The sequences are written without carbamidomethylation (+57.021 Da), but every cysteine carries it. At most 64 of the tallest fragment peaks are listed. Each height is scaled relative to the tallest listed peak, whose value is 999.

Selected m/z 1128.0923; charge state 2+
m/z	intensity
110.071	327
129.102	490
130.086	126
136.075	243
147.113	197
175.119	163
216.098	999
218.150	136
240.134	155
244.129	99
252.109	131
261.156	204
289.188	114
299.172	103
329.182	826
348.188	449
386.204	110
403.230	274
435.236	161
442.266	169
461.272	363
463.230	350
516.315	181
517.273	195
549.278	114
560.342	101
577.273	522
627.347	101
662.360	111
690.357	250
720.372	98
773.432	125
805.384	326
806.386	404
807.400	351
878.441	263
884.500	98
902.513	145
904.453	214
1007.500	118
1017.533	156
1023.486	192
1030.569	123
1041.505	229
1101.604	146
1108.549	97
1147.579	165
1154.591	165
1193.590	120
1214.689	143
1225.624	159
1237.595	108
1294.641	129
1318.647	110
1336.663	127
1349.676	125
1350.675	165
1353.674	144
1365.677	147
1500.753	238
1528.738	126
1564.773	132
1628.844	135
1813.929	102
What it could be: {"SQLLGQKFQALYASCVLSNK": 0.99}
Monoisotopic mass: 2254.1780 Da; Error: -3.5 ppm; Share of listed intensity explained: 55%; Bonds covered: 17 of 19; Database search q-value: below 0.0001
Ion assignments:
216.098,b(2)
329.182,b(3)
129.102,y(1)-H2O
348.188,y(3)
461.272,y(4)
807.400,y(7)
878.441,y(8)
136.075,Y immonium
1500.753,y(13)
1041.505,y(9)
261.156,y(2)
147.113,y(1)
1023.486,y(9)-H2O
442.266,b(4)
1154.591,y(10)
1225.624,y(11)
1101.604,b(10)
902.513,b(8)
1353.674,y(12)
1214.689,b(11)
1628.844,y(14)
1336.663,y(12)-NH3
130.086,y(1)-NH3
1030.569,b(9)
299.172,internal LGQ
1813.929,y(16)
627.347,b(6)
560.342,y(5)
244.129,y(2)-NH3
720.372,y(6)
884.500,b(8)-H2O

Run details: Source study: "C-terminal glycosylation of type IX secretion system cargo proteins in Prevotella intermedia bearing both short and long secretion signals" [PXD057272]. Organism: Prevotella intermedia ATCC 25611 = DSM 20706. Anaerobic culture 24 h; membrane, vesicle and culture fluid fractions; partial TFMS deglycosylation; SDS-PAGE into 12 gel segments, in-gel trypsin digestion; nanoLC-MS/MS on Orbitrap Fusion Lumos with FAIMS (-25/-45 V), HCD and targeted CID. Sample details: strain: ATCC 25611; medium: brain-heart infusion and tryptic soy broth with hemin, vitamin K and cysteine; time: 24 h growth. Proteolysis: trypsin. These spectra were measured on Orbitrap Fusion Lumos.